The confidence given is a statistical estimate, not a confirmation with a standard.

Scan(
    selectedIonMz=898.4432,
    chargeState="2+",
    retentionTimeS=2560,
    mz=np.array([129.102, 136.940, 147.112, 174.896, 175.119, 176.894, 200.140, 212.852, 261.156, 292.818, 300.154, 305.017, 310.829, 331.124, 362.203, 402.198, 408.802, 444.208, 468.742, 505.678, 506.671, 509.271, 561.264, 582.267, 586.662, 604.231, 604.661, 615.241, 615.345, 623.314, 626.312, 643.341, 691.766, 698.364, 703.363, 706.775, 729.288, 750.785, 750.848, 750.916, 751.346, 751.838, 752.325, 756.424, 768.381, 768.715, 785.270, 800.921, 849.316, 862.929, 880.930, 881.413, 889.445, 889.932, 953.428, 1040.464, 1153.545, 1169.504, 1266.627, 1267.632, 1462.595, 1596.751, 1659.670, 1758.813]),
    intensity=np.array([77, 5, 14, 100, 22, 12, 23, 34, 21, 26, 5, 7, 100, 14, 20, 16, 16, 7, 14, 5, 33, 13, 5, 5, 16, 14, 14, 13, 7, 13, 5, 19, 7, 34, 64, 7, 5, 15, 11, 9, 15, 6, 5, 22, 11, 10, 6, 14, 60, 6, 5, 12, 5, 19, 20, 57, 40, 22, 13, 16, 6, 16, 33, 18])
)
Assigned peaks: y1-18 129.10 | y1 147.11 | b2 200.14 | y2 261.16 | int SDQ 331.12 | y3 362.20 | b4 402.20 | int SDQL 444.21 | y4 509.27 | a6 615.35 | y5 623.31 | b6-17 626.31 | b6 643.34 | b7 756.42 | y15^2 862.93 | precursor-18^2 889.45 | precursor-17^2 889.93 | y8 953.43 | y9 1040.46 | y10 1153.55 | y11 1266.63 | y11 13C 1267.63 | y14 1596.75
Best candidate: AKSDQLLSSNENFTNK, 99%
Elemental formula: C75H122N22O29
Theoretical neutral mass: 1794.8748 Da
Source protein: Thyroid receptor-interacting protein 11 (TRIP11, Q15643)
Protein's organism: Homo sapiens
Precursor neutral mass: 1794.872 Da
Stretches of unproven order: S3-D4, S9-E11

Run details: Species sampled: Homo sapiens. Sample conditions: material: bladder tissue; method: LC-MS/MS, Q Exactive HF. Protein digestion was performed with trypsin. Tandem mass spectra were obtained by HCD.